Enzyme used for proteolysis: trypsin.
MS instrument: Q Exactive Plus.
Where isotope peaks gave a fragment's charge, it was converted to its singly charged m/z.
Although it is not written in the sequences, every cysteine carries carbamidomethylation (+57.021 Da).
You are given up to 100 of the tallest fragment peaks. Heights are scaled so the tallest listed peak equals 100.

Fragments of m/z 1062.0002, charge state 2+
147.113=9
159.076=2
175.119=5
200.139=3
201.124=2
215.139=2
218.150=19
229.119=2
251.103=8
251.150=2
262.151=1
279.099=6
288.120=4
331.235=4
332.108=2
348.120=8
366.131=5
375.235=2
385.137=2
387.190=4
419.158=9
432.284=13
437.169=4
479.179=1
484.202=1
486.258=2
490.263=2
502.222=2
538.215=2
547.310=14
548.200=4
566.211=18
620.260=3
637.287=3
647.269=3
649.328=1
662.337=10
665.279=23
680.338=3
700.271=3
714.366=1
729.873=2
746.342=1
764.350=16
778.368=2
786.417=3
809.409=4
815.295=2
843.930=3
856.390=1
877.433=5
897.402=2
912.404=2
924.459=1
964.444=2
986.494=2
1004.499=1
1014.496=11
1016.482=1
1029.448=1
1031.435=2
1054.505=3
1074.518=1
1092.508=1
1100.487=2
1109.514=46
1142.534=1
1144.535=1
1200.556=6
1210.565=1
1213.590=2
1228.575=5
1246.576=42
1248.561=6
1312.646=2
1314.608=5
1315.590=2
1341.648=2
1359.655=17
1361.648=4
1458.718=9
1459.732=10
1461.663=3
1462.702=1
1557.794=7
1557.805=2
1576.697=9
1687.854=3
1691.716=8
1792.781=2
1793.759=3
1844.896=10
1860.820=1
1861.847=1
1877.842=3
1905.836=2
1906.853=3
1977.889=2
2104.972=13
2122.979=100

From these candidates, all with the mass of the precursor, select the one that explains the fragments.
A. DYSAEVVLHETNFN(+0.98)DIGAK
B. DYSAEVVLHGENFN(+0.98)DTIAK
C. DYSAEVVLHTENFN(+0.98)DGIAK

B, peptide DYSAEVVLHGENFN(+0.98)DTIAK. In terms of matched b and y ions, the counts are 21 for A, 32 for B and 23 for C.

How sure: 0.99
Peak assignments:
147.113 → y1
218.150 → y2
331.235 → y3
432.284 → y4
547.310 → y5
662.337 → y6
809.409 → y7
1109.514 → y10
1246.576 → y11
1359.655 → y12
680.338 → y12^2+
1458.718 → y13
729.873 → y13^2+
1557.794 → y14
843.930 → y15^2+
1844.896 → y17
1004.499 → y18^2+
279.099 → b2
366.131 → b3
437.169 → b4
566.211 → b5
665.279 → b6
764.350 → b7
877.433 → b8
1014.496 → b9
1200.556 → b11
1314.608 → b12
1461.663 → b13
1576.697 → b14
1691.716 → b15
1792.781 → b16
1905.836 → b17
200.139 → y2-H2O
201.124 → y2-NH3
1228.575 → y11-H2O
1341.648 → y12-H2O
348.120 → b3-H2O
419.158 → b4-H2O
548.200 → b5-H2O
647.269 → b6-H2O
746.342 → b7-H2O
251.103 → a2
538.215 → a5
637.287 → a6
986.494 → a9
159.076 → internal SA
215.139 → internal TI
229.119 → internal EV
251.150 → internal LH
288.120 → internal SAE
332.108 → internal N(+0.98)DT
387.190 → internal SAEV
479.179 → internal FN(+0.98)DT
1459.732 → y13 isotope
1906.853 → b17 isotope